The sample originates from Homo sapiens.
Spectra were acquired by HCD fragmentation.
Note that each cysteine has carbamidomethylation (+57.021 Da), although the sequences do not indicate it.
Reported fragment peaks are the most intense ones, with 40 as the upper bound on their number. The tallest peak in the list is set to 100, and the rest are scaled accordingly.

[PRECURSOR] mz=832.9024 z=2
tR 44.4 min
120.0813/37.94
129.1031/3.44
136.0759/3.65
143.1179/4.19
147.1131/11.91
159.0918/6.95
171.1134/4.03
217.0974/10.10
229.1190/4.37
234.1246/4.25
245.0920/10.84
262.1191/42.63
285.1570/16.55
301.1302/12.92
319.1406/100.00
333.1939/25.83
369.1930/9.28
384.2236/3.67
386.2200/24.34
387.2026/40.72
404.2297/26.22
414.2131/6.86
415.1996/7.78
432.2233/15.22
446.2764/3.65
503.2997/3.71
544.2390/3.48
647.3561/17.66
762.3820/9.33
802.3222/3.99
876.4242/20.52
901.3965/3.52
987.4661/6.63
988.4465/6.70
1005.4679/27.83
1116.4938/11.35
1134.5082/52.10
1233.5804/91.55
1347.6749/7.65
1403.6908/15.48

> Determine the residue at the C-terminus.
Lysine, K.

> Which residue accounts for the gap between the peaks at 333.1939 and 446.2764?
The gap is 113.0825, which matches leucine or isoleucine (L/I), residue mass 113.0841.

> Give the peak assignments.
imm(F) (120.0813) | y1-H2O (129.1031) | internal GI-CO (143.1179) | y1 (147.1131) | imm(W) (159.0918) | internal GI (171.1134) | internal VE (229.1190) | a2 (234.1246) | b2-NH3 (245.0920) | b2 (262.1191) | internal NGI (285.1570) | b3-H2O (301.1302) | b3 (319.1406) | y2 (333.1939) | internal NGIV (384.2236) | a4 (404.2297) | b4-H2O (414.2131) | b4-NH3 (415.1996) | b4 (432.2233) | y3 (446.2764) | y5 (647.3561) | y6 (762.3820) | y7 (876.4242) | y8-H2O (987.4661) | y8-NH3 (988.4465) | y8 (1005.4679) | y9-H2O (1116.4938) | y9 (1134.5082) | y10 (1233.5804) | y12 (1403.6908)

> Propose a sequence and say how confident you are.
1. FNGIVEENDSNIWK (0.99)

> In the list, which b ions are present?
b2, b3 and b4.

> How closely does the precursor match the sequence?
Against the calculated m/z of 832.8994, the error is +3.6 ppm.